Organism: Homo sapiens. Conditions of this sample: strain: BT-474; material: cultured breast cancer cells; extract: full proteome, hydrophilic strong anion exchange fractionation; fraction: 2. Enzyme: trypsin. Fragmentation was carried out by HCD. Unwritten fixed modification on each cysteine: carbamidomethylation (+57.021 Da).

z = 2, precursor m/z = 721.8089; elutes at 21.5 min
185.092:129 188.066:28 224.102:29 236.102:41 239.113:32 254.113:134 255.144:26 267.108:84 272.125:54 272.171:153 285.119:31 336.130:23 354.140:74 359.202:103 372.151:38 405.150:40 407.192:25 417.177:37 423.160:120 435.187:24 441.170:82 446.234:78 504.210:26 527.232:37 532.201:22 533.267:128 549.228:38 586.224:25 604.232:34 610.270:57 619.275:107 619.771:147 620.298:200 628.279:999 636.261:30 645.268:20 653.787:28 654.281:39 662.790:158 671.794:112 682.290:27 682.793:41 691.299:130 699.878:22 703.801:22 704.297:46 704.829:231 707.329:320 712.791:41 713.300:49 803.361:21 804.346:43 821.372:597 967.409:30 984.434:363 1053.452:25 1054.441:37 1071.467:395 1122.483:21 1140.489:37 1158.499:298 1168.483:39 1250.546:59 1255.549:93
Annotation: 272.171 (y2), 359.202 (y3), 446.234 (y4), 533.267 (y5), 620.298 (y6), 707.329 (y7), 821.372 (y8), 984.434 (y9), 1071.467 (y10), 1158.499 (y11), 1255.549 (y12), 628.279 (y12(2+)), 671.794 (y13(2+)), 188.066 (b2), 285.119 (b3), 372.151 (b4), 255.144 (y2-NH3), 803.361 (y8-H2O), 804.346 (y8-NH3), 967.409 (y9-NH3), 1053.452 (y10-H2O), 1054.441 (y10-NH3), 527.232 (y10-H2O(2+)), 1140.489 (y11-H2O), 619.275 (y12-H2O(2+)), 619.771 (y12-NH3(2+)), 662.790 (y13-H2O(2+)), 267.108 (b3-H2O), 354.140 (b4-H2O), 441.170 (b5-H2O), 604.232 (b6-H2O), 713.300 (precursor-NH3(2+)), 185.092 (internal-SP), 254.113 (internal-SPS-H2O), 272.125 (internal-SPS), 435.187 (internal-PSSY), 549.228 (internal-PSSYN), 636.261 (internal-PSSYNS)
Assignment: [Carbamyl]-GSPSSYNSSSSSPR
Match confidence: 99%
Modifications: carbamylation on the N-terminus
Precursor mass error: -2.6 ppm
Backbone bonds with an ion: 12 of 13
Protein match: Epsin-3 (EPN3, Q9H201)
Protein positions: 181-194
Species: Homo sapiens
Order not fixed by the main ion series: P13-R14